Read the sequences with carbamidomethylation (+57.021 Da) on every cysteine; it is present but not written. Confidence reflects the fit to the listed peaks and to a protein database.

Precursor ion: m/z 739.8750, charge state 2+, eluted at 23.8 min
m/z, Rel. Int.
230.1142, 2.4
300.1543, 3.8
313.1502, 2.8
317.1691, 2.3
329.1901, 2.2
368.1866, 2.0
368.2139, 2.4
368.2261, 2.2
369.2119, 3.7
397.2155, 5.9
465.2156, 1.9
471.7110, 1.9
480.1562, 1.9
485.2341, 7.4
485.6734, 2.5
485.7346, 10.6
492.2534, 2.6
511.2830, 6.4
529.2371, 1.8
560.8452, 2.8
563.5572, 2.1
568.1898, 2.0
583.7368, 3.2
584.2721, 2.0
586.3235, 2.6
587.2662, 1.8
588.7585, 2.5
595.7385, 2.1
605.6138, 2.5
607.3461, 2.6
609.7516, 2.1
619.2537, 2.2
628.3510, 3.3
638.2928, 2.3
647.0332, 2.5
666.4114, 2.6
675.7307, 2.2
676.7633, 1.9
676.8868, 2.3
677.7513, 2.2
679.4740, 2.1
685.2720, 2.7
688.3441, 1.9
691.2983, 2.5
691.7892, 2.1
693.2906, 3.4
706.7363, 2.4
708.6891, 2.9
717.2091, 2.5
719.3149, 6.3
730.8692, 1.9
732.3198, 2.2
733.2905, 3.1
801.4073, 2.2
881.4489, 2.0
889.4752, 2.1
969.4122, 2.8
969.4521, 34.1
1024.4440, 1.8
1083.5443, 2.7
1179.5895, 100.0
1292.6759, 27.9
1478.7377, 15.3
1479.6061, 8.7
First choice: GEIPLPSFWGGYR, 99%
Modifications: none
Chemical formula: C71H99N17O18
Calculated mass: 1477.7354 Da
Error: +0.0 ppm
Intensity explained: 58%
Cleavages seen: 6 of 12
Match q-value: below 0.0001
Protein's organism: Akkermansia muciniphila
Neutral mass: 1477.735 Da
Residues whose order the peaks leave open: G1-E2, S7-F8, W9-R13
Fragment ions: 1179.5895 (y10), 969.4521 (y8), 1292.6759 (y11), 1478.7377 (precursor), 485.2341 (y8(2+)), 397.2155 (b4), 300.1543 (b3), 369.2119 (a4), 607.3461 (b6), 638.2928 (y5), 730.8692 (precursor-H2O(2+))

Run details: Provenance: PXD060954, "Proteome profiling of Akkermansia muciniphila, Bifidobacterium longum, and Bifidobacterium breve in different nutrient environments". Organism(s): Akkermansia muciniphila ATCC BAA-835. The sample: strain: ATCC BAA-835; treatment: monoculture; medium: BHI base medium; material: cell pellet; time: 24 h. Peptides were produced with trypsin as the protease. The measurements were made on timsTOF Pro.